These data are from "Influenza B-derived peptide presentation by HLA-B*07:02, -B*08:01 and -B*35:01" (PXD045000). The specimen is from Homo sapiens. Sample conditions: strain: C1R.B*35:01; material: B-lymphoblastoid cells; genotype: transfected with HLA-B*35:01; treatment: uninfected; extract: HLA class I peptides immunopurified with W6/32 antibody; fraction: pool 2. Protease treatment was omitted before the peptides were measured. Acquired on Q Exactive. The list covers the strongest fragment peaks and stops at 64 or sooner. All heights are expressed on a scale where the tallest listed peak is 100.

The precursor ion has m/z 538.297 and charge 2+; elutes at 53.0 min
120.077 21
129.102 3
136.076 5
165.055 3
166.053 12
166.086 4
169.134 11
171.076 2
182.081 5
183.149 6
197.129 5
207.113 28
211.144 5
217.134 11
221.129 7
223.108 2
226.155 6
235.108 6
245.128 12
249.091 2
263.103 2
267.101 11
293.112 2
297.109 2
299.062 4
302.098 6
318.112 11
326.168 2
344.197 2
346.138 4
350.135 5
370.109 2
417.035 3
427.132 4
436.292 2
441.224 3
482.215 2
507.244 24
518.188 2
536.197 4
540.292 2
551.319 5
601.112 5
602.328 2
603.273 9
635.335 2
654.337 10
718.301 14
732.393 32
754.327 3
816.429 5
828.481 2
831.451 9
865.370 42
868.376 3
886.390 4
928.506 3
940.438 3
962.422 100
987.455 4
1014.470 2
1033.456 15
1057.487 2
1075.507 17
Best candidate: FPVPKPIDY
Estimated confidence: confident
Modified residues: none | Calculated mass: 1074.5750 Da | Matched intensity: 20% | Bonds covered: 7 of 8 | Source protein: Serine/threonine-protein kinase RIO2 (RIOK2, Q9BVS4) | Residues: 173-181 | Organism: Homo sapiens | Stretches of unproven order: P6-I7
Peak annotations: 136.08 is immonium Y | 182.08 is y1 | 217.13 is a2 | 245.13 is b2 | 297.11 is y2 | 344.20 is b3 | 507.24 is y4 | 635.34 is y5 | 732.39 is y6 | 831.45 is y7 | 928.51 is y8